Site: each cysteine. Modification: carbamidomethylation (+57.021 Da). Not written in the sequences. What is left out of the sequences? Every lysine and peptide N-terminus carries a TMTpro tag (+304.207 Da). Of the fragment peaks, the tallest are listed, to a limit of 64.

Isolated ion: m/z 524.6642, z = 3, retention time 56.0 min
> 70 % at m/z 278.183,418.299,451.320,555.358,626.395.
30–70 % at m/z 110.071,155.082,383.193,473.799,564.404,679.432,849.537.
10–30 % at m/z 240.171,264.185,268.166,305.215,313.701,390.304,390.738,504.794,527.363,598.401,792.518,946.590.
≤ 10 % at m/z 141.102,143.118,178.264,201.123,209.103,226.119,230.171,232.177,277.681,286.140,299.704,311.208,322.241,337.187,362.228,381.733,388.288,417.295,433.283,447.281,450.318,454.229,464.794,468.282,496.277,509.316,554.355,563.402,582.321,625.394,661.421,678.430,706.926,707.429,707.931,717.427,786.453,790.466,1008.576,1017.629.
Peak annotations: H immonium 110.071, int(PG) 155.082, int(HA) 209.103, int(APG) 226.119, int(PGL) 268.166, b2²⁺ 278.183, int(GLD) 286.140, intact tag 305.215, b3²⁺ 313.701, b4²⁺ 362.228, b5-H2O²⁺ 381.733, int(PGLD) 383.193, a1 390.304, b5²⁺ 390.738, b1 418.299, b6²⁺ 447.281, y1 451.320, y6-H2O²⁺ 464.794, y6²⁺ 473.799, int(PGLDL) 496.277, b7²⁺ 504.794, y7²⁺ 509.316, a2 527.363, b2 555.358, y2 564.404, a3 598.401, b3 626.395, y3-H2O 661.421, y3 679.432, y4 792.518, y5 849.537, y6 946.590, b7 1008.576, y7 1017.629
Best match: LHAPGLDLK, probability 0.99
Mods: only the fixed ones
Elemental formula: C60[13C]14H124N14[15N]4O18
Calculated monoisotopic mass: 1570.9692 Da
Organism: Mus musculus
Measured neutral mass: 1570.971 Da
Residues the ladder does not order: none

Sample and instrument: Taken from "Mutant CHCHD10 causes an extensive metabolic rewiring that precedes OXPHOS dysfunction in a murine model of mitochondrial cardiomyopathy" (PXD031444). The sample was taken from Mus musculus. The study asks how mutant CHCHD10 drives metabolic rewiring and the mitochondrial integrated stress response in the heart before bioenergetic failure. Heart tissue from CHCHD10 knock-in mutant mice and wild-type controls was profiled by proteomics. Sample conditions: material: heart. The proteins were cleaved with trypsin. Instrument: Orbitrap Fusion Lumos (fragmentation by HCD).